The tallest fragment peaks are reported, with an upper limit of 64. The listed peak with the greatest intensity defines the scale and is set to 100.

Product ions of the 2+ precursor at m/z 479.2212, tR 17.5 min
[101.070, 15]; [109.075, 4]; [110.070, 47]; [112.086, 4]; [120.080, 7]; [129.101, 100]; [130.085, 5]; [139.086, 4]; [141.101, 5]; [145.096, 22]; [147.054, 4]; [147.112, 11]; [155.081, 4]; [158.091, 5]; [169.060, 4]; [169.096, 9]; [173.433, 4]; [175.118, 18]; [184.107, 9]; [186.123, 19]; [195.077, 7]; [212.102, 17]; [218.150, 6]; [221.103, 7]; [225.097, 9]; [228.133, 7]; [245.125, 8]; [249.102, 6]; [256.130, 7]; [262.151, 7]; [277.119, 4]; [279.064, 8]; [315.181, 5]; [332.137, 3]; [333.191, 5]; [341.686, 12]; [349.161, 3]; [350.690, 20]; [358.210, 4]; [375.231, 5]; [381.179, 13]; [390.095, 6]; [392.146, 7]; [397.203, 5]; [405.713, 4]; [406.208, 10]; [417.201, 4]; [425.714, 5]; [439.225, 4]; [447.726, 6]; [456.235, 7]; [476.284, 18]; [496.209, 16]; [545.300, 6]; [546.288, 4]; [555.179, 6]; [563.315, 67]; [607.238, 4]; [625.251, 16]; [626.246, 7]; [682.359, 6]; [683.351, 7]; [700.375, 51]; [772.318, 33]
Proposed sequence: GKFEDM[Dioxidation]AK
Reliability: highly likely
Calculated monoisotopic mass: 956.4273 Da
Bond coverage: 6 of 7
Order not shown by the fragments: G1-K2
Explained peaks:
120.080 → imm(F)
129.101 → y1-H2O
130.085 → y1-NH3
147.112 → y1
169.096 → b2-NH3
186.123 → b2
218.150 → y2
315.181 → b3-H2O
333.191 → b3
381.179 → y3
496.209 → y4
607.238 → y5-H2O
625.251 → y5
772.318 → y6

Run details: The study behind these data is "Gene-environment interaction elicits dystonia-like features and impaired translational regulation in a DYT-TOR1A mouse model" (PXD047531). Source organism: Mus musculus. Recorded for this sample: material: cerebral cortex; treatment: naive (no nerve injury); fraction: 5. Protease used: trypsin. How were the spectra acquired? On Orbitrap Fusion, using HCD.